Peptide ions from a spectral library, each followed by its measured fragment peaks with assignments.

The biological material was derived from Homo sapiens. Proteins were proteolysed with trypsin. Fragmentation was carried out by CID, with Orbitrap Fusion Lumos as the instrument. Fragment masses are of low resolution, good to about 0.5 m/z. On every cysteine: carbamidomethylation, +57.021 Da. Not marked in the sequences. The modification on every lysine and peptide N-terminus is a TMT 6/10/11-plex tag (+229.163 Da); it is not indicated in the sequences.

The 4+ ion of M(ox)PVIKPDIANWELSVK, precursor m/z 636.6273
281.76 1
316.18 1
329.46 1
338.42 4 y4^2
375.31 2
376.27 53 y1
377.21 11
378.22 1
475.33 17 y2
476.39 4 y2 M+1
495.89 1
522.56 21 b5^2
523.58 1
544.42 2
562.35 20 y3
563.40 6 y3 M+1
571.88 2
575.00 2
580.82 10
581.47 3
585.04 2
616.46 2
618.20 6
619.09 2
624.02 21
628.09 5
628.78 1
655.31 2
656.11 3
657.41 2 y4-H2O
661.51 17
662.13 13
675.48 8 y4
676.41 3 y4 M+1
678.92 2
681.52 2
683.60 1
684.72 35 b8^2
685.60 5
690.51 19
691.15 14
708.42 1
712.19 1
716.95 1
717.81 100
719.21 1
720.67 8 b9^2
721.59 1
723.80 22
755.03 1
777.66 16 b10^2
778.46 4
786.51 1
804.54 1
826.42 2
870.77 13 b11^2
871.54 4
935.30 32 b12^2
936.09 12
991.87 5
992.68 1
1026.34 22
1027.12 11
1035.33 2
Est. probability: 99%